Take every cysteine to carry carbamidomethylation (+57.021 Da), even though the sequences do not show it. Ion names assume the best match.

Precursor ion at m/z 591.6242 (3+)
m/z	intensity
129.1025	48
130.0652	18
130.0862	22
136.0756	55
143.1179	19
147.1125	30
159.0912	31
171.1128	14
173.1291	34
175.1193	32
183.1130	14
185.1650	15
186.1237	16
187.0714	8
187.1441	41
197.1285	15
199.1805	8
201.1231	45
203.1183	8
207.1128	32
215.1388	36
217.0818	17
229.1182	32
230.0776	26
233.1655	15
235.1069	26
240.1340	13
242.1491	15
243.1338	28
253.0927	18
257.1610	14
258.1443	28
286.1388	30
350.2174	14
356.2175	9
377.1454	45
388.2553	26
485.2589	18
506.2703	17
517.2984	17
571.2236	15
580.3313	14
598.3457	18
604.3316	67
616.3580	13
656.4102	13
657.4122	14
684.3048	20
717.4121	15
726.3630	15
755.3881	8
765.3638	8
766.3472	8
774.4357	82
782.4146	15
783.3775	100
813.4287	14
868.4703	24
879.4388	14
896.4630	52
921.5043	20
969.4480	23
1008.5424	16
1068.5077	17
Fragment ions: 129.1025 [y1-H2O], 130.0862 [y1-NH3], 147.1125 [y1], 230.0776 [b2], 257.1610 [y2-H2O], 258.1443 [y2-NH3], 377.1454 [b3], 388.2553 [y3], 517.2984 [y4], 604.3316 [y5], 717.4121 [y6], 774.4357 [y7], 921.5043 [y8], 1008.5424 [y9]
Shortlist:
1. NDFMGSLSFGISELQK	0.99
Modifications: none
Elemental formula: C78H121N19O26S
Calculated monoisotopic mass: 1771.8451 Da
Precursor mass error: +3.2 ppm
From protein: Protein kinase C beta type (Prkcb, P68404)
Protein positions: 253-268
Species: Mus musculus
Precursor neutral mass: 1771.851 Da
Stretches of unproven order: N1-D2, M4-L7, L14-Q15

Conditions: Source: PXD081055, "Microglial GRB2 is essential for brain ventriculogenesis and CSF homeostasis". Organism(s): Mus musculus. Sample details: material: whole brain; genotype: wild type (Grb2 fl/fl control). The protein sample was treated with trypsin for digestion. Instrument and fragmentation method: Q Exactive Plus, HCD.